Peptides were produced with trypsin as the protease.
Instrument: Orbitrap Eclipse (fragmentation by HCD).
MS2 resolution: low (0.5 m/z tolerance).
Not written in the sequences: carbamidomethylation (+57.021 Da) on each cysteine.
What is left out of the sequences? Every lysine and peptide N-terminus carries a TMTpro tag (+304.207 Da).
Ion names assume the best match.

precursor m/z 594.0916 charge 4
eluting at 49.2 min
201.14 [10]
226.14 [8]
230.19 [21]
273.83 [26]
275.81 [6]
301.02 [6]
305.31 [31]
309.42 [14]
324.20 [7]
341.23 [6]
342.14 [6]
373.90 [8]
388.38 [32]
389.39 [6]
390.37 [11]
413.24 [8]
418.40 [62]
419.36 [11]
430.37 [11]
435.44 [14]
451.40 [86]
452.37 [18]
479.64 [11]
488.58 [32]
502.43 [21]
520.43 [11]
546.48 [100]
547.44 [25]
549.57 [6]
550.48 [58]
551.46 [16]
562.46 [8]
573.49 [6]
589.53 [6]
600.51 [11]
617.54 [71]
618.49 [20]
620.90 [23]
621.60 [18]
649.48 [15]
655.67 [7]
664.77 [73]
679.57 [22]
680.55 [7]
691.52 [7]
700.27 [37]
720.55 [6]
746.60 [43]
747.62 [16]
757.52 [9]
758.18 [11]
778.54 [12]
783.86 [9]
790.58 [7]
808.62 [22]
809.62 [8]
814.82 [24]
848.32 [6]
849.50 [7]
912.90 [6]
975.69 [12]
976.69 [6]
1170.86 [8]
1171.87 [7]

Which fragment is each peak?
y1 451.40; y2 550.48; y2^2 275.81; y3 679.57; y4 808.62; y6^2 664.77; y7^2 700.27; y8^2 757.52; y9^2 814.82; b1 418.40; b2 546.48; b2^2 273.83; b3 617.54; b3^2 309.42; b4 746.60; b4^2 373.90; b6 975.69; b6^2 488.58; b9^2 783.86; b10^2 848.32; b11^2 912.90; y4-18 790.58; y6-18^2 655.67; b3-17 600.51; b6-18^2 479.64; a1 390.37; a3 589.53; b1 13C 419.36; y1 13C 452.37; b2 13C 547.44; y2 13C 551.46; b3 13C 618.49; y3 13C 680.55; b4 13C 747.62; y4 13C 809.62; b6 13C 976.69

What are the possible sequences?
{"LQAENDASKEEVK": "very high, 99%"}